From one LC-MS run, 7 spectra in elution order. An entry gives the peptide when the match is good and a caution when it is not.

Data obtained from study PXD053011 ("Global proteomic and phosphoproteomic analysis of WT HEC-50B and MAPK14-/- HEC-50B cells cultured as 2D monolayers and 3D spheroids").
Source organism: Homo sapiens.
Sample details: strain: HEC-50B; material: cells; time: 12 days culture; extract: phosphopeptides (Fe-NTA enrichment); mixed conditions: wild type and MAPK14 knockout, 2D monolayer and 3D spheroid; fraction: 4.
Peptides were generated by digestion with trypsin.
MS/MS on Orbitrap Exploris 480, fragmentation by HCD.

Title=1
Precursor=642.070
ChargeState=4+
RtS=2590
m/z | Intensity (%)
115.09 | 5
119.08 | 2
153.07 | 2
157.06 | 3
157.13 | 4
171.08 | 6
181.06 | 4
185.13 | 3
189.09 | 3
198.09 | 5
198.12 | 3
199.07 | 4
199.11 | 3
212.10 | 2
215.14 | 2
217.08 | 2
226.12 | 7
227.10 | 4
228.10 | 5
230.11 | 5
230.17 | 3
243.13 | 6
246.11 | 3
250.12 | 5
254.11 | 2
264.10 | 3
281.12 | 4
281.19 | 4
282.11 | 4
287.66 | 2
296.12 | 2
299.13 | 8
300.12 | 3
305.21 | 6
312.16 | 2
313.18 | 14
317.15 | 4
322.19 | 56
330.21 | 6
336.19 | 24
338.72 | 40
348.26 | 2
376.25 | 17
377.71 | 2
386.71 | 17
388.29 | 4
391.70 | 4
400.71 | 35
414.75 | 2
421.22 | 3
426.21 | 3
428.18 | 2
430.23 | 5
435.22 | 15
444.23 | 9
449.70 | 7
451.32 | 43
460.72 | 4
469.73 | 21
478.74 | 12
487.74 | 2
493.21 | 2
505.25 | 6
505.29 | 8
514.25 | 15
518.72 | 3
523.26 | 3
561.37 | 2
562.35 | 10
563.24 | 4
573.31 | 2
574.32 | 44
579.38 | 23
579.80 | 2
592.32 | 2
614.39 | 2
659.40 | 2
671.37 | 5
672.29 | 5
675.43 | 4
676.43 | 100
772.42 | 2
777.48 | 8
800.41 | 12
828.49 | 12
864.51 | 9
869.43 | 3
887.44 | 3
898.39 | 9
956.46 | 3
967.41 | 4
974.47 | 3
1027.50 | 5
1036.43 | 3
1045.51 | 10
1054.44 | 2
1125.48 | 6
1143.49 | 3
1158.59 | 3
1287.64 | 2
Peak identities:
157.13: int. AI-CO
171.08: int. ST-H2O
185.13: int. AI
189.09: int. ST
198.12: int. PQ-CO
199.07: int. ES-H2O
199.11: int. TP
212.10: int. TQ-H2O
215.14: int. IE-CO
217.08: int. ES
226.12: int. PQ
227.10: int. PE
228.10: int. SSA-H2O
230.11: int. TQ
243.13: int. IE
246.11: int. SSA
299.13: int. STQ-H2O
305.21: whole tag
317.15: int. STQ
330.21: y3-NH3 2+
338.72: y3 2+
348.26: a1
376.25: b1
451.32: y1
505.29: b2
561.37: y2-H2O
562.35: y2-NH3
574.32: b3-H3PO4
579.38: y2
659.40: y3-NH3
671.37: b4-H3PO4
672.29: b3
676.43: y3
777.48: y4
800.41: b5-H3PO4
864.51: y5
887.44: b6-H3PO4
898.39: b5
967.41: b6-H2O
974.47: b7-H3PO4
1045.51: b8-H3PO4
1054.44: b7-H2O
1125.48: b8-H2O
1143.49: b8
1158.59: b9-H3PO4
1287.64: b10-H3PO4
Rank 1: (tmtpro)-AES(ph)PESSAIESTQSTPQK(tmtpro)
Reliability: near certain, 99%

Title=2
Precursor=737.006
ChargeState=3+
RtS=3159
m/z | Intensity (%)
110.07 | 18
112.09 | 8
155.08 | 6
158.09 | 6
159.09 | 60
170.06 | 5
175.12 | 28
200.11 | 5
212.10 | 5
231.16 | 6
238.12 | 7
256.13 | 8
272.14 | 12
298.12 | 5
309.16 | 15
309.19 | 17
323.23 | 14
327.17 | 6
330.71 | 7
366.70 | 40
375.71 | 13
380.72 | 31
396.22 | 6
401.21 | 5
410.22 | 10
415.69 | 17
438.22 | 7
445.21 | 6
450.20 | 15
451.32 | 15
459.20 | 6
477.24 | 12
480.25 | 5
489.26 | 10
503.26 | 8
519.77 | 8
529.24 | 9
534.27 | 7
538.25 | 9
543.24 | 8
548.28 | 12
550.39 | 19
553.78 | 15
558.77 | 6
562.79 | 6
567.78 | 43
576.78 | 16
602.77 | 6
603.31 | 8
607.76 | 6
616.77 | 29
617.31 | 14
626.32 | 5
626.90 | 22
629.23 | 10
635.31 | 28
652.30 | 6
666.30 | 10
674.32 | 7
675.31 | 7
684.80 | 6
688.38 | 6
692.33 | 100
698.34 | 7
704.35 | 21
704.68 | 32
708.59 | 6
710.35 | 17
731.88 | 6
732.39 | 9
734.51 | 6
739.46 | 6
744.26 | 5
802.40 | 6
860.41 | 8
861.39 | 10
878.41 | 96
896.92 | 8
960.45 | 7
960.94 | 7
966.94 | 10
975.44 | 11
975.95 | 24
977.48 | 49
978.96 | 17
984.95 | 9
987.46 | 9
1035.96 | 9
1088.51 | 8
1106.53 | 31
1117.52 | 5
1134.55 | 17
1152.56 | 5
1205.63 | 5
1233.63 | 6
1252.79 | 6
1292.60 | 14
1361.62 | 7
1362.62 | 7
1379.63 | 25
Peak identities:
112.09: R-NH3 immonium
158.09: y1-NH3
159.09: W immonium
175.12: y1
231.16: b1 2+
272.14: y2-NH3
309.16: y6-H2O 2+
309.19: b3-H3PO4 2+
366.70: b4-H3PO4 2+
410.22: b5-H3PO4 2+
415.69: b4 2+
450.20: b5-H2O 2+
459.20: b5 2+
477.24: y4
503.26: b6-H3PO4 2+
543.24: b6-H2O 2+
548.28: y5
567.78: b7-H3PO4 2+
607.76: b7-H2O 2+
616.77: b7 2+
635.31: y6
666.30: b8 2+
674.32: y7-H2O
675.31: y7-NH3
692.33: y7
704.35: precursor-H3PO4 3+
704.68: precursor-H3PO4 3+ isotope
710.35: b9-H3PO4 2+
732.39: b4-H3PO4
860.41: y8-H2O
861.39: y8-NH3
878.41: y8
960.45: y9-NH3
977.48: y9
1088.51: y10-H2O
1106.53: y10
1134.55: b7-H3PO4
1292.60: y11
1361.62: y12-H2O
1362.62: y12-H2O isotope
1379.63: y12
Rank 1: (tmtpro)-RSS(ph)DSWEVWGSASTNR
Reliability: likely, 65%
Competing matches: (tmtpro)-RS(ph)SDSWEVWGSASTNR (long shot, 35%)

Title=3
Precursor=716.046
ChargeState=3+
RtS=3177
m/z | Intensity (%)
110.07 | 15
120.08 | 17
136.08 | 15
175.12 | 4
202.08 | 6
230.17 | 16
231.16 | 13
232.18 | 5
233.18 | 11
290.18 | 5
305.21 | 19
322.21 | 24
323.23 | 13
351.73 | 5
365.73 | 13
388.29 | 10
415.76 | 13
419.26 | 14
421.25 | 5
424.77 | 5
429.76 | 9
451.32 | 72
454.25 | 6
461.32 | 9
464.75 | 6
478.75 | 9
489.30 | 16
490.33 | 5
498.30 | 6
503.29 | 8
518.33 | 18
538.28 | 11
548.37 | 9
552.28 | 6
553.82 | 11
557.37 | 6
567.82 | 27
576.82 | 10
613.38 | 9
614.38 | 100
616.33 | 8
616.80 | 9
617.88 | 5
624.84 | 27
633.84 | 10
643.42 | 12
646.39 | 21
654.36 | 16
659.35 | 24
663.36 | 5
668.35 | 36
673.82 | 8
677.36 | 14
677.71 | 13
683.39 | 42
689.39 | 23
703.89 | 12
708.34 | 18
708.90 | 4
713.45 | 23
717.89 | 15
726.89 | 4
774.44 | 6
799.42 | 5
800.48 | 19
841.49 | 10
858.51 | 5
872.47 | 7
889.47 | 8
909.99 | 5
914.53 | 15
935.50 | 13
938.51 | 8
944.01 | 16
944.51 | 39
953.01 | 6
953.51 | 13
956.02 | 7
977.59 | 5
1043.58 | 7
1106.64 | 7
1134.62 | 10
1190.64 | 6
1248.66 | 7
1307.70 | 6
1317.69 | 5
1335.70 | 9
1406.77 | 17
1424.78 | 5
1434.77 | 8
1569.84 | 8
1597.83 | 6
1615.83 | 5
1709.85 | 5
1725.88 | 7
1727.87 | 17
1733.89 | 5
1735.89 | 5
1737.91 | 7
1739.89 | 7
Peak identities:
120.08: F immonium
136.08: Y immonium
202.08: int. NS
231.16: b1 2+
305.21: whole tag
322.21: b3-H3PO4 2+
365.73: b4-H3PO4 2+
429.76: b5-H3PO4 2+
451.32: y1
461.32: b1
478.75: b5 2+
503.29: b6-H3PO4 2+
552.28: b6 2+
557.37: b2-NH3
567.82: b7-H3PO4 2+
614.38: y2
616.80: b7 2+
624.84: b8-H3PO4 2+
643.42: b3-H3PO4
668.35: b9-H3PO4 2+
673.82: b8 2+
683.39: precursor-H3PO4 3+
708.34: b9-H2O 2+
713.45: y3
717.89: b10-H3PO4 2+
799.42: b11-H3PO4 2+
800.48: y4
858.51: b5-H3PO4
914.53: y5
1043.58: y6
1134.62: b7-H3PO4
1190.64: y7
1248.66: b8-H3PO4
1335.70: b9-H3PO4
1434.77: b10-H3PO4
1597.83: b11-H3PO4
Rank 1: (tmtpro)-RLS(ph)SQFENSVYK(tmtpro)
Reliability: very likely, 95%

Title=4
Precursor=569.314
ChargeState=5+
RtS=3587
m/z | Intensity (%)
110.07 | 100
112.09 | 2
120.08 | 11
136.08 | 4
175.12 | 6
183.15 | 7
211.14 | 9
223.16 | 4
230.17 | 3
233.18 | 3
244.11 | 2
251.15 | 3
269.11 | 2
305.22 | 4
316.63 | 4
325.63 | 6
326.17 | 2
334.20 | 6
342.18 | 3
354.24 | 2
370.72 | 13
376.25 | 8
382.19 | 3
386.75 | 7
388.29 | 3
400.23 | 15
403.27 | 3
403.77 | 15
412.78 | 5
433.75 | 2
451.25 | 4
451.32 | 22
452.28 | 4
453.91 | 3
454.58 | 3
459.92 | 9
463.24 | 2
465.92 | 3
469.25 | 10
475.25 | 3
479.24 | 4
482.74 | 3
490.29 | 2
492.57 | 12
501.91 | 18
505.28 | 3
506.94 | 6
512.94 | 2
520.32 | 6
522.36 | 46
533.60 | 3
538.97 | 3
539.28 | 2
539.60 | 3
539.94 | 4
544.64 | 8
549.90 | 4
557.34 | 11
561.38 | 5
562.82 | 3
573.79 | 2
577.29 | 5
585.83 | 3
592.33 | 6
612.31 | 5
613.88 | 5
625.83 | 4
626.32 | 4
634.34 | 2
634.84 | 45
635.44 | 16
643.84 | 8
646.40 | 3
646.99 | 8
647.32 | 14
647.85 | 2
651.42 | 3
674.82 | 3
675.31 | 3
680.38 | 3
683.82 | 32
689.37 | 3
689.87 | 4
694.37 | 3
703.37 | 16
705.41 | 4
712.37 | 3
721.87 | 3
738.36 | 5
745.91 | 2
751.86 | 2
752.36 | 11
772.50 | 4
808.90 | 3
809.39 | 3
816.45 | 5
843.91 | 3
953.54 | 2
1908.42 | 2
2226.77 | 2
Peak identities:
110.07: H immonium
112.09: R-NH3 immonium
183.15: int. IP-CO
211.14: int. IP
223.16: int. HI-CO
251.15: int. HI
269.11: int. MH
305.22: whole tag
334.20: b3-H3PO4 2+
342.18: int. PLM
382.19: int. LMH
386.75: y4 2+
433.75: b5-H3PO4 2+
451.32: y1
452.28: y5 2+
479.24: int. PLMH
482.74: b5 2+
490.29: b6-H3PO4 2+
501.91: b10 3+
522.36: y2
539.28: b6 2+
539.60: b11 3+
539.94: b11 3+ isotope
557.34: y7 2+
573.79: b7-H2O 2+
577.29: b12 3+
592.33: int. PLMHL
613.88: y8 2+
634.84: b9-H3PO4 2+
635.44: y3
674.82: b9-H2O 2+
675.31: b9-NH3 2+
683.82: b9 2+
703.37: b10-H3PO4 2+
752.36: b10 2+
772.50: y4
808.90: b11 2+
816.45: b12-H3PO4 2+
Rank 1: (tmtpro)-RHS(ph)AQLSSDHIIPLMHLAK(tmtpro)
Reliability: near certain, 99%

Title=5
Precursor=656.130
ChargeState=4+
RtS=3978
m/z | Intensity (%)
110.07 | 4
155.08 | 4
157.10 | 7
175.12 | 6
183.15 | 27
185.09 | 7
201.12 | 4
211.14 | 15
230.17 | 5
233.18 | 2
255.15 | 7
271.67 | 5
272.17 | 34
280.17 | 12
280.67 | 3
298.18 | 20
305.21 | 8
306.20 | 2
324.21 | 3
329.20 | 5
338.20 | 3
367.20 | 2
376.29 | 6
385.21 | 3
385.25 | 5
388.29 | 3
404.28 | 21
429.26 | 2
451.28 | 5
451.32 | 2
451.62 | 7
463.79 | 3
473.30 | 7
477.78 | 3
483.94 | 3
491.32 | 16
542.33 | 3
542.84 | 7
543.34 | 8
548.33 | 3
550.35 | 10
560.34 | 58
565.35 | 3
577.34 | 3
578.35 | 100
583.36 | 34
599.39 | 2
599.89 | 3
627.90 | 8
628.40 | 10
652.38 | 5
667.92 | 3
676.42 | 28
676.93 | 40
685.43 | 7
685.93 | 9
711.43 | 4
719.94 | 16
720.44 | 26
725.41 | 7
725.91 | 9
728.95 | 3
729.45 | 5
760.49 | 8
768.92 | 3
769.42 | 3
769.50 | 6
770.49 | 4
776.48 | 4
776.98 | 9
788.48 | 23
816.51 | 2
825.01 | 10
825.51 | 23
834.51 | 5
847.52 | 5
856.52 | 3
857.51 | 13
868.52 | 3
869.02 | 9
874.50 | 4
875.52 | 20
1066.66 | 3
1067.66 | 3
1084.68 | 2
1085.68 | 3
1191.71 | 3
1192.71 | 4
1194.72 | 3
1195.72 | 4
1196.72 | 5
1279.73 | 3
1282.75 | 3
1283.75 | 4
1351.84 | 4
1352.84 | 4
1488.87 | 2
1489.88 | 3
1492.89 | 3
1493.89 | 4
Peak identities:
155.08: int. PG
157.10: int. SP-CO
175.12: y1
183.15: int. PL-CO
185.09: int. SP
201.12: int. LS
211.14: int. PL
255.15: y2-NH3
272.17: y2
280.17: int. SPL-H2O
298.18: int. SPL
305.21: whole tag
376.29: a1
385.21: int. SSPL
385.25: y3
404.28: b1
473.30: b2-H2O
483.94: y10 3+
491.32: b2
542.84: y7-H3PO4 2+
543.34: y7-H3PO4 2+ isotope
550.35: a3
560.34: b3-H2O
565.35: y5-H2O
578.35: b3
583.36: y5
599.39: y8-H3PO4 2+
599.89: y8-H3PO4 2+ isotope
627.90: y9-H3PO4 2+
628.40: y9-H3PO4 2+ isotope
652.38: y6-H3PO4
676.42: y10-H3PO4 2+
676.93: y10-H3PO4 2+ isotope
719.94: y11-H3PO4 2+
720.44: y11-H3PO4 2+ isotope
725.41: y10 2+
725.91: y10 2+ isotope
760.49: a5
768.92: y11 2+
769.42: y11 2+ isotope
776.48: y12-H3PO4 2+
788.48: b5
825.01: y13-H3PO4 2+
847.52: a6
857.51: b6-H2O
868.52: y14-H3PO4 2+
874.50: precursor 3+
875.52: b6
1084.68: y7-H3PO4
1085.68: y7-H3PO4 isotope
1351.84: y10-H3PO4
1352.84: y10-H3PO4 isotope
Rank 1: (tmtpro)-VSSPLSPLSPGIK(tmtpro)S(ph)PTIPR
Reliability: near certain, 99%

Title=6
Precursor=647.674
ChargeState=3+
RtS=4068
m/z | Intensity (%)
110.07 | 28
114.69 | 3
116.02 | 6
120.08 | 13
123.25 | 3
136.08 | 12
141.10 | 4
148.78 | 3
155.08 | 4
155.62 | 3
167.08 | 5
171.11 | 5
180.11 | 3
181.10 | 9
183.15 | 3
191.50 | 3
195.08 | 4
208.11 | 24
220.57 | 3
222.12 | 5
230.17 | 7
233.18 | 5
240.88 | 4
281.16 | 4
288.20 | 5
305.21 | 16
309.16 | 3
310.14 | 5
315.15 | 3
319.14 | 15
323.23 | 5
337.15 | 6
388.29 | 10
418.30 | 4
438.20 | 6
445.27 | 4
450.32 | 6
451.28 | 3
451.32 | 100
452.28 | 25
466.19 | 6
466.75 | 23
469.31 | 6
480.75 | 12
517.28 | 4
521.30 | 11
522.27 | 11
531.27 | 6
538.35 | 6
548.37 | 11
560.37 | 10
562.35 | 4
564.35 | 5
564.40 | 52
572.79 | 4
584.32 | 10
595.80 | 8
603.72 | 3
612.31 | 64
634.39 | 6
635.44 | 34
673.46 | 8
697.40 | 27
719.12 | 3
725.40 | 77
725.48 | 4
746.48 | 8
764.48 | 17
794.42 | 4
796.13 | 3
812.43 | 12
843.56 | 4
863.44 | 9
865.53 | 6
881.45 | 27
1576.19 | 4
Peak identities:
120.08: F immonium
305.21: whole tag
451.32: y1
452.28: b1
564.40: y2
584.32: a2
612.31: b2
635.44: y3
697.40: a3
725.40: b3
746.48: y4-H2O
764.48: y4
794.42: b4-H2O
812.43: b4
865.53: y5
881.45: b5-H3PO4
Rank 1: (tmtpro)-FC(cam)LSS(ph)PTEALK(tmtpro)
Reliability: near certain, 98%

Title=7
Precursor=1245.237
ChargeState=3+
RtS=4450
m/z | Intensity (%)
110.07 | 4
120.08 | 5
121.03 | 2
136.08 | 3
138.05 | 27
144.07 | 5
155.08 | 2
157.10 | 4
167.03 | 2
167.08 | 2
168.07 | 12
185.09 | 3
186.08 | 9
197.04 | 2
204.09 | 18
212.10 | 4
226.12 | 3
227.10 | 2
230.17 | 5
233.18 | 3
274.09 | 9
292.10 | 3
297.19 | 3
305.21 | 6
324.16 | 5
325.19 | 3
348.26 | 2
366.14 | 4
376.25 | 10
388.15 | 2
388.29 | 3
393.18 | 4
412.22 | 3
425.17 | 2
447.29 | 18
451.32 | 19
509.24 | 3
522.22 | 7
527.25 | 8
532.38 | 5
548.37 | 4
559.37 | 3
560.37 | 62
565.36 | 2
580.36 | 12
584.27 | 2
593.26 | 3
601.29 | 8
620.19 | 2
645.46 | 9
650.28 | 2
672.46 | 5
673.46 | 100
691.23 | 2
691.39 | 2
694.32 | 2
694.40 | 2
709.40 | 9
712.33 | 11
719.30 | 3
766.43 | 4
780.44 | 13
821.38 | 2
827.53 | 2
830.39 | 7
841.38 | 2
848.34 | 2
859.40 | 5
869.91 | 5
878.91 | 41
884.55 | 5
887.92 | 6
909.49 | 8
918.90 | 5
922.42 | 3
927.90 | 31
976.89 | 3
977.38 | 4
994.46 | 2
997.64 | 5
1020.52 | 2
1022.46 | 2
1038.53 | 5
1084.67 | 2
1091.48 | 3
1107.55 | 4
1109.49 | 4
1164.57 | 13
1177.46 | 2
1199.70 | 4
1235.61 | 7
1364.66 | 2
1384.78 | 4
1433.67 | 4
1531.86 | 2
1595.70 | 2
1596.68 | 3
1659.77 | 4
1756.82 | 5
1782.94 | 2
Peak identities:
120.08: F immonium
136.08: Y immonium
155.08: int. PG
157.10: int. SP-CO
167.08: int. SP-H2O
185.09: int. SP
212.10: int. PGG
227.10: int. PE
305.21: whole tag
324.16: int. PPE
325.19: int. IPGG
348.26: a1
376.25: b1
388.15: int. SDGQ
412.22: int. PGGLS
447.29: b2
451.32: y1
527.25: int. PGGLSD
532.38: a3
560.37: b3
580.36: y2
620.19: int. PPES(ph)E
645.46: a4
673.46: b4
691.23: int. PPES(ph)EA
691.39: y3-H2O
709.40: y3
780.44: y4
827.53: b6
884.55: b7
909.49: y5
927.90: y14-H3PO4 2+
976.89: y14 2+
997.64: b8
1020.52: y6-H2O
1038.53: y6
1084.67: b9
1107.55: y7-H3PO4
1164.57: y8-H3PO4
1199.70: b10
1235.61: y9-H3PO4
1364.66: y10-H3PO4
1384.78: b12
1531.86: b13
Rank 1: (tmtpro)-AALIPGGLSDGQFYSPPES(ph)EAGS(ph)EEAEEK(tmtpro)
Reliability: likely, 65%
Competing matches: (tmtpro)-AALIPGGLSDGQFYS(ph)PPESEAGS(ph)EEAEEK(tmtpro) (long shot, 30%)